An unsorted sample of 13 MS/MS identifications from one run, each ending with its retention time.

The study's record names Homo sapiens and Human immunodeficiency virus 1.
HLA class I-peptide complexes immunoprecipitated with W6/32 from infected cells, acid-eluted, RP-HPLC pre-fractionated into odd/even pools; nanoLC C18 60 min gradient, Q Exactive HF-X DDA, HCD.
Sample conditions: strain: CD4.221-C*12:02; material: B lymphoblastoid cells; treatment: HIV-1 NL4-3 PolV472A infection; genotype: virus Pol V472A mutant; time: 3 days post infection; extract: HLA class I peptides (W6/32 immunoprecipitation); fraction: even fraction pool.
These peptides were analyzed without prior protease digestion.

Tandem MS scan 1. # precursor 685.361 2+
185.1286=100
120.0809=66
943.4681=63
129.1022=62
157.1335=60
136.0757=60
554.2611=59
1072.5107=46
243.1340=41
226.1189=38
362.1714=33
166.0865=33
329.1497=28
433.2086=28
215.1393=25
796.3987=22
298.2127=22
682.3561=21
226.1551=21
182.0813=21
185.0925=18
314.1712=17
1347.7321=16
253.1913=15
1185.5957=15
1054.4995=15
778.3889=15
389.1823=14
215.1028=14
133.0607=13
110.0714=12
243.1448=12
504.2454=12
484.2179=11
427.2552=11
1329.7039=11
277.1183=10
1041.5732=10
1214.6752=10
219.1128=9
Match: IAIEFNKPQYF (confidence 0.99)
Annotation: y1 at 166.0865, y2 at 329.1497, y4 at 554.2611, y5 at 682.3561, y6 at 796.3987, y7 at 943.4681, y8 at 1072.5107, y9 at 1185.5957, b2 at 185.1286, b3 at 298.2127, b4 at 427.2552, b9 at 1041.5732, y8-H2O at 1054.4995, a2 at 157.1335, int(IE-CO) at 215.1393, int(PQ) at 226.1189, int(KP) at 226.1551, int(IE) at 243.1340, int(NK) at 243.1448, int(EF) at 277.1183, int(AIE) at 314.1712, int(PQY) at 389.1823, int(IEFN) at 504.2454, imm. F at 120.0809, imm. Y at 136.0757
Elution time: 67.3 minutes

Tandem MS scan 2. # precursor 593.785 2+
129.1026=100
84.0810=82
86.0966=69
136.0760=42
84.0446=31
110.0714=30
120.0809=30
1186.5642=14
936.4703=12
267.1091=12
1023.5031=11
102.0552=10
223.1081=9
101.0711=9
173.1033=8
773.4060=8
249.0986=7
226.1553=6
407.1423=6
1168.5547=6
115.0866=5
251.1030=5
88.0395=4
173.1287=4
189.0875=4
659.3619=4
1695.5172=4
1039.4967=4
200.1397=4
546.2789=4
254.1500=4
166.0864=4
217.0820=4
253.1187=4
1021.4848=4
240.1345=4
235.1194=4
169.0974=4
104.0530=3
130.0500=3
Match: YSYNIRHSF (confidence 0.99)
Annotation: y1 at 166.0864, y2 at 253.1187, y4 at 546.2789, y5 at 659.3619, y6 at 773.4060, y7 at 936.4703, y8 at 1023.5031, b2 at 251.1030, b8 at 1021.4848, a2 at 223.1081, prec at 1186.5642, imm. L/I at 86.0966, imm. H at 110.0714, imm. F at 120.0809, imm. Y at 136.0760
Elution time: 44.1 minutes

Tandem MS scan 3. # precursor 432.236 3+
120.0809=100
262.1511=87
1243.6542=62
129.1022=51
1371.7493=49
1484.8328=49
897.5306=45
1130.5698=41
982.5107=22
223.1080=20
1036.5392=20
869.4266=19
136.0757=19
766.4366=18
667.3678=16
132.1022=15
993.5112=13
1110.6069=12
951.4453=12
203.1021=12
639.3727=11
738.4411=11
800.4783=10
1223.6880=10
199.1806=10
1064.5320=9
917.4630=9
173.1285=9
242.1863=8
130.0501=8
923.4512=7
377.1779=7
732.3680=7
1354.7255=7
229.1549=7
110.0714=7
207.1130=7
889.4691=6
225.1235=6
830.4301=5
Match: FSYPHRYLVL (confidence 0.99)
Annotation: y1 at 132.1022, y6 at 800.4783, y7 at 897.5306, b7 at 951.4453, b8 at 1064.5320, a2 at 207.1130, a7 at 923.4512, a8 at 1036.5392, int(PHRYL) at 667.3678, int(PHRYLV) at 766.4366, imm. H at 110.0714, imm. F at 120.0809, imm. Y at 136.0757
Elution time: 57.3 minutes

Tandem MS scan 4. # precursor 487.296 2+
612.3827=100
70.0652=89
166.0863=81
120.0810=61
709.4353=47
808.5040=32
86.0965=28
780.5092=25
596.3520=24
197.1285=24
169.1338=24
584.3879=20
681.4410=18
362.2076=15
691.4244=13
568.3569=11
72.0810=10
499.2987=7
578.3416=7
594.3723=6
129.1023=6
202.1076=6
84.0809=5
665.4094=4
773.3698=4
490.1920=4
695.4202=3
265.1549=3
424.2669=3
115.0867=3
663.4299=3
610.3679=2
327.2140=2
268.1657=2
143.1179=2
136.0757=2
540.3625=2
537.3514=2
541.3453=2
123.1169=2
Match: AVRATLPVF (confidence 0.99)
Annotation: y1 at 166.0863, y2 at 265.1549, y3 at 362.2076, b3 at 327.2140, b5 at 499.2987, b6 at 612.3827, b7 at 709.4353, b8 at 808.5040, b6-H2O at 594.3723, b7-H2O at 691.4244, a2 at 143.1179, a6 at 584.3879, a7 at 681.4410, a8 at 780.5092, int(PV-CO) at 169.1338, int(PV) at 197.1285, imm. P at 70.0652, imm. V at 72.0810, imm. L/I at 86.0965, imm. F at 120.0810
Elution time: 61.1 minutes

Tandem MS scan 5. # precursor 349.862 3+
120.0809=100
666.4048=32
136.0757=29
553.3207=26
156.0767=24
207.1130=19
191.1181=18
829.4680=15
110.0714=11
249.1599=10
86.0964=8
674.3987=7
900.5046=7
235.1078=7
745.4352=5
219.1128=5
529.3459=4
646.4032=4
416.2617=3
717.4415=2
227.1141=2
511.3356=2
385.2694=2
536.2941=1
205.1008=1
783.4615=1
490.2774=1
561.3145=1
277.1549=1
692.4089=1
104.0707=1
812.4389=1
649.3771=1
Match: FAYLGRLAH (confidence 0.99)
Annotation: y1 at 156.0767, y2 at 227.1141, y5 at 553.3207, y6 at 666.4048, y7 at 829.4680, y8 at 900.5046, b2 at 219.1128, y5-NH3 at 536.2941, y6-NH3 at 649.3771, y7-NH3 at 812.4389, a2 at 191.1181, int(AY-CO) at 207.1130, int(AY) at 235.1078, int(YL-CO) at 249.1599, int(YL) at 277.1549, int(YLGR) at 490.2774, imm. L/I at 86.0964, imm. H at 110.0714, imm. F at 120.0809, imm. Y at 136.0757
Elution time: 48.5 minutes

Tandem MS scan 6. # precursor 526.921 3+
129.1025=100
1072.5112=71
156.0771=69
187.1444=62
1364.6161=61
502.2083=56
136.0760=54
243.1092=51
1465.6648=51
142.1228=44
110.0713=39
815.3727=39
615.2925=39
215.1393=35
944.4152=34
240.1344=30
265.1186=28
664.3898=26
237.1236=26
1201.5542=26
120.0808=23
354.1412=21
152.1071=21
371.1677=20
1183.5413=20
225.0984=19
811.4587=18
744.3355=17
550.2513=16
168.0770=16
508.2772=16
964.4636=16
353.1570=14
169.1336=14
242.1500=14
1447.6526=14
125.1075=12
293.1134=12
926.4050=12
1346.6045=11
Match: LTYEKEAELMQSH (confidence 0.99)
Annotation: y1 at 156.0771, y2 at 243.1092, y3 at 371.1677, y4 at 502.2083, y5 at 615.2925, y6 at 744.3355, y7 at 815.3727, y8 at 944.4152, y9 at 1072.5112, y10 at 1201.5542, y11 at 1364.6161, y12 at 1465.6648, b2 at 215.1393, b8 at 964.4636, y2-H2O at 225.0984, y3-H2O at 353.1570, y3-NH3 at 354.1412, y8-H2O at 926.4050, y10-H2O at 1183.5413, y11-H2O at 1346.6045, y12-H2O at 1447.6526, a2 at 187.1444, int(TY-CO) at 237.1236, int(TY) at 265.1186, int(YE) at 293.1134, int(YEKE) at 550.2513, imm. H at 110.0713, imm. Y at 136.0760
Elution time: 47.1 minutes

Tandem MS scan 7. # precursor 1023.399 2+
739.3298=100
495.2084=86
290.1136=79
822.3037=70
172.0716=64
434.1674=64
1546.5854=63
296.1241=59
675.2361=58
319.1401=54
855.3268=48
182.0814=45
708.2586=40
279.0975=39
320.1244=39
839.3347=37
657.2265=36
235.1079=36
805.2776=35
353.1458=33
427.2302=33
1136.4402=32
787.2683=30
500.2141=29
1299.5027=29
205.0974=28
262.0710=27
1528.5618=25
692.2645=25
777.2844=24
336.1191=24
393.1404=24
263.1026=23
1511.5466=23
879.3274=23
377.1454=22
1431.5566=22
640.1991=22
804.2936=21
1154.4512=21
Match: FGNDGSNFGGGGSYNDFGNY (confidence 0.99)
Annotation: y1 at 182.0814, y2 at 296.1241, y3 at 353.1458, y4 at 500.2141, b2 at 205.0974, b3 at 319.1401, b4 at 434.1674, b7 at 692.2645, b8 at 839.3347, b13 at 1154.4512, b15 at 1431.5566, b16 at 1546.5854, y2-NH3 at 279.0975, y3-NH3 at 336.1191, b7-NH3 at 675.2361, b8-NH3 at 822.3037, b9-NH3 at 879.3274, b13-H2O at 1136.4402, b14-H2O at 1299.5027, b16-H2O at 1528.5618, int(GN) at 172.0716, int(DF-CO) at 235.1079, int(DF) at 263.1026, int(DFG) at 320.1244, int(NDF) at 377.1454, int(YND) at 393.1404
Elution time: 71.2 minutes

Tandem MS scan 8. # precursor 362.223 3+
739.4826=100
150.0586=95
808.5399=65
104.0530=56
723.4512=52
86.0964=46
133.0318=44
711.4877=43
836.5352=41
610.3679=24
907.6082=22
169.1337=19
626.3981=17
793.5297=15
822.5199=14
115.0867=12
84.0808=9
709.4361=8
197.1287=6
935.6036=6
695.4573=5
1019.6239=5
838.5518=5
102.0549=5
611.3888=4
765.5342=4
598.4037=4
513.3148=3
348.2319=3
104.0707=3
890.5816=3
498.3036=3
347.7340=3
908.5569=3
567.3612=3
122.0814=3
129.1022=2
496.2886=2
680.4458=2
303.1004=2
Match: KIRDLLPVM (confidence 0.99)
Annotation: y1 at 150.0586, b4 at 513.3148, b5 at 626.3981, b6 at 739.4826, b7 at 836.5352, b8 at 935.6036, b4-NH3 at 496.2886, a5 at 598.4037, a6 at 711.4877, a7 at 808.5399, a8 at 907.6082, int(PV-CO) at 169.1337, int(PV) at 197.1287, int(IRDL) at 498.3036, imm. K-NH3 at 84.0808, imm. L/I at 86.0964, imm. M at 104.0530
Elution time: 58.4 minutes

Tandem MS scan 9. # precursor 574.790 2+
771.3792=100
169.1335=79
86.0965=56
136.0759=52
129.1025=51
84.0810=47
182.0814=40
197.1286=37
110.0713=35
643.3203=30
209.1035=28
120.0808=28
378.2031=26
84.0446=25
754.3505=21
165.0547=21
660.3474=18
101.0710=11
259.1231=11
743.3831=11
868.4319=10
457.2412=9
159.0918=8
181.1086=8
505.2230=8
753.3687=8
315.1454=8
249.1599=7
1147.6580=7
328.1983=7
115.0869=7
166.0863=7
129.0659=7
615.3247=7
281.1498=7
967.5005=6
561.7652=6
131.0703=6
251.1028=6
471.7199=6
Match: KAQEWQPVY (confidence 0.99)
Annotation: y1 at 182.0814, y2 at 281.1498, y3 at 378.2031, b3 at 328.1983, b4 at 457.2412, b5 at 643.3203, b6 at 771.3792, b7 at 868.4319, b8 at 967.5005, b6-H2O at 753.3687, b6-NH3 at 754.3505, a5 at 615.3247, a6 at 743.3831, imm. E-H2O at 84.0446, imm. K-NH3 at 84.0810, imm. Q at 101.0710, imm. Y at 136.0759, imm. W at 159.0918
Elution time: 50.4 minutes

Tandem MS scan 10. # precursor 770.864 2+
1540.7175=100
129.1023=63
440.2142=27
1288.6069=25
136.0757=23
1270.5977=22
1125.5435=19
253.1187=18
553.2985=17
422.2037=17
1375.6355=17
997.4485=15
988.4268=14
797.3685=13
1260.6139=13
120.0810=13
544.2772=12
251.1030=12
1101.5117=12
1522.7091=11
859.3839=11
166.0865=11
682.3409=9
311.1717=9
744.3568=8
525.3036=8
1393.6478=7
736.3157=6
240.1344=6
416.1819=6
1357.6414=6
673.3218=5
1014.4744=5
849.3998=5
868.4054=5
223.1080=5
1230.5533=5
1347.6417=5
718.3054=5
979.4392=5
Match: (pyro)-QAKEIEDAEKYSF (confidence 0.99)
Annotation: y1 at 166.0865, y2 at 253.1187, y3 at 416.1819, y4 at 544.2772, y5 at 673.3218, y6 at 744.3568, y7 at 859.3839, y8 at 988.4268, y9 at 1101.5117, y10 at 1230.5533, b3 at 311.1717, b4 at 440.2142, b5 at 553.2985, b6 at 682.3409, b7 at 797.3685, b8 at 868.4054, b9 at 997.4485, b10 at 1125.5435, b11 at 1288.6069, b12 at 1375.6355, b4-H2O at 422.2037, b9-H2O at 979.4392, b11-H2O at 1270.5977, a5 at 525.3036, a11 at 1260.6139, a12 at 1347.6417, prec at 1540.7175, int(YS-CO) at 223.1080, int(YS) at 251.1030, imm. F at 120.0810, imm. Y at 136.0757
Elution time: 63.1 minutes

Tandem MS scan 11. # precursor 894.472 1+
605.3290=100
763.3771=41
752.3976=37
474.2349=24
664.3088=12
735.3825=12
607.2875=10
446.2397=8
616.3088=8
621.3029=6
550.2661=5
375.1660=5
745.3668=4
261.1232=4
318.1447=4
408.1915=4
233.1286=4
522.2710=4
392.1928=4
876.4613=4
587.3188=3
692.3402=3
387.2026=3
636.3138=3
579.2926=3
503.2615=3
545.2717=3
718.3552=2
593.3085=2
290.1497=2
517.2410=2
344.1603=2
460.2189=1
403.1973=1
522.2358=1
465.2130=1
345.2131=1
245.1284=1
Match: AAFPYGGVL (confidence 0.99)
Annotation: y4 at 345.2131, y6 at 605.3290, y7 at 752.3976, b3 at 290.1497, b4 at 387.2026, b5 at 550.2661, b6 at 607.2875, b7 at 664.3088, b8 at 763.3771, b8-H2O at 745.3668, a5 at 522.2710, a6 at 579.2926, a7 at 636.3138, a8 at 735.3825, prec-H2O at 876.4613, int(PY-CO) at 233.1286, int(FP) at 245.1284, int(PY) at 261.1232, int(PYG) at 318.1447, int(PYGG) at 375.1660, int(FPY) at 408.1915, int(FPYG) at 465.2130, int(PYGGV) at 474.2349
Elution time: 75.3 minutes

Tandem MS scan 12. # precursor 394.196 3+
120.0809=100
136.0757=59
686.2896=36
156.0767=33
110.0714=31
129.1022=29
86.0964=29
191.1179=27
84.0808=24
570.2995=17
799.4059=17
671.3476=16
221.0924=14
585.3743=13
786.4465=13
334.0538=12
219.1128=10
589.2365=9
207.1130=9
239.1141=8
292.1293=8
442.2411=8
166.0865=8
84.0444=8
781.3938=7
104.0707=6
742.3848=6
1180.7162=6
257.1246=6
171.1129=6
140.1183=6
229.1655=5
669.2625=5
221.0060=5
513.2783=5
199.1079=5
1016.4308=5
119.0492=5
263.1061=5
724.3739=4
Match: FAYGATGAGKTH (confidence 0.99)
Annotation: y1 at 156.0767, y2 at 257.1246, y4 at 442.2411, y5 at 513.2783, y6 at 570.2995, y7 at 671.3476, y8 at 742.3848, y9 at 799.4059, b2 at 219.1128, y2-H2O at 239.1141, y8-H2O at 724.3739, y9-H2O at 781.3938, a2 at 191.1179, int(YG) at 221.0924, int(AYG) at 292.1293, imm. K-NH3 at 84.0808, imm. H at 110.0714, imm. F at 120.0809, imm. Y at 136.0757
Elution time: 33.3 minutes

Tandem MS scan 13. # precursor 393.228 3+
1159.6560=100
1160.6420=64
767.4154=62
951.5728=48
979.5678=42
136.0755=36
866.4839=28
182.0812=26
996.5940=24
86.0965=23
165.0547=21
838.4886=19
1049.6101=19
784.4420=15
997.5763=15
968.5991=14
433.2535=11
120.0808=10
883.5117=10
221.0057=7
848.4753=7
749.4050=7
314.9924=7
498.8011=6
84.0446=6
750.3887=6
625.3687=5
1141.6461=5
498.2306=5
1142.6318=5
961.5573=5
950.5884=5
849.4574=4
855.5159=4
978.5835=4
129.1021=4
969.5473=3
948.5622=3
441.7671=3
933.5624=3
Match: QTRELRVLY (confidence 0.99)
Annotation: y1 at 182.0812, y7 at 948.5622, y8 at 1049.6101, b6 at 784.4420, b7 at 883.5117, b8 at 996.5940, b8^2 at 498.8011, b4-NH3 at 498.2306, b6-NH3 at 767.4154, b7-NH3 at 866.4839, b7-H2O^2 at 433.2535, b8-H2O at 978.5835, b8-NH3 at 979.5678, a7 at 855.5159, a8 at 968.5991, imm. E-H2O at 84.0446, imm. L/I at 86.0965, imm. Y at 136.0755
Elution time: 44.1 minutes